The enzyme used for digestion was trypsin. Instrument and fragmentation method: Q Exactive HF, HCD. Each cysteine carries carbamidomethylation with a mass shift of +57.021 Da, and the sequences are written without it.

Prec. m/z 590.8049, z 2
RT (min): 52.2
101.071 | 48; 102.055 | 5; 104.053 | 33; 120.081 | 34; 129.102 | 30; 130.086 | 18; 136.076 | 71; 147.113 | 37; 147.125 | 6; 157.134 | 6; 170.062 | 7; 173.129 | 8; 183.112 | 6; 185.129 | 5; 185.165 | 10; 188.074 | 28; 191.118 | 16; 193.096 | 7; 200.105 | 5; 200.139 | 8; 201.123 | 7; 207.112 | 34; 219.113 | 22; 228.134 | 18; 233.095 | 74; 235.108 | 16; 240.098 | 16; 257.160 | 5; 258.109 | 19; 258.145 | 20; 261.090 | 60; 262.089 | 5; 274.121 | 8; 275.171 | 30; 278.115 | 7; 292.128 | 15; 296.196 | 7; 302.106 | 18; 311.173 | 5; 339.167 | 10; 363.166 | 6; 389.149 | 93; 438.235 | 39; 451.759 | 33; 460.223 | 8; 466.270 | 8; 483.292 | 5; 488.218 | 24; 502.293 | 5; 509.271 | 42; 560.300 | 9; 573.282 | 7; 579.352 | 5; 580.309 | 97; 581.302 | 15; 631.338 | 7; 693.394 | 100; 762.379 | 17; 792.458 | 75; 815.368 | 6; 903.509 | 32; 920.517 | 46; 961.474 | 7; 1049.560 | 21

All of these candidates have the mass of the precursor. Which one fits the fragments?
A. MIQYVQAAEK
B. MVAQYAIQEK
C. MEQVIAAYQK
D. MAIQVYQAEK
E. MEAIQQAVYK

Choice C, MEQVIAAYQK. Ion matches (b and y): 2 for A, 2 for B, 12 for C, 2 for D and 4 for E.

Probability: 99%
Fragment assignments: 101.071 -> immonium Q | 102.055 -> immonium E | 104.053 -> immonium M | 129.102 -> y(1)-H2O | 130.086 -> y(1)-NH3 | 136.076 -> immonium Y | 147.113 -> y(1) | 157.134 -> int. IA-CO | 185.129 -> int. IA | 200.139 -> int. QV-CO | 207.112 -> int. AY-CO | 228.134 -> int. QV | 233.095 -> a(2) | 235.108 -> int. AY | 240.098 -> int. EQ-H2O | 257.160 -> y(2)-H2O | 258.109 -> int. EQ | 258.145 -> y(2)-NH3 | 261.090 -> b(2) | 275.171 -> y(2) | 292.128 -> int. YQ | 363.166 -> int. AYQ | 389.149 -> b(3) | 438.235 -> y(3) | 460.223 -> a(4) | 488.218 -> b(4) | 509.271 -> y(4) | 580.309 -> y(5) | 693.394 -> y(6) | 792.458 -> y(7) | 920.517 -> y(8) | 1049.560 -> y(9)